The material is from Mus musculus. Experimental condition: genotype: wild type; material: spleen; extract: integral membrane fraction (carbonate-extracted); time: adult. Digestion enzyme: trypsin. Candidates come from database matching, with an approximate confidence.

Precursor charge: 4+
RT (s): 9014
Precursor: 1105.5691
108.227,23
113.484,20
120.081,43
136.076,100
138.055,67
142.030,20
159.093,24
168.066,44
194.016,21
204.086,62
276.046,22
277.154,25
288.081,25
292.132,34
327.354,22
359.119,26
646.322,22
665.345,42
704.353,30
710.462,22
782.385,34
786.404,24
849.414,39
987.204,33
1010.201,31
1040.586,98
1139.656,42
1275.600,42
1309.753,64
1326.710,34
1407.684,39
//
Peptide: WVEHLPESDSILYQMVYSYGSGVVWALGIVPFSHVNIVK
Posterior probability: 0.60
Measured neutral mass: 4418.247 Da
Ions assigned: Imm-F 120.081; Imm-Y 136.076; Imm-W 159.093; internal LY 277.154; b5 665.345; b14^2 849.414; y9 1040.586; y10 1139.656; b11-18 1275.600; y12 1309.753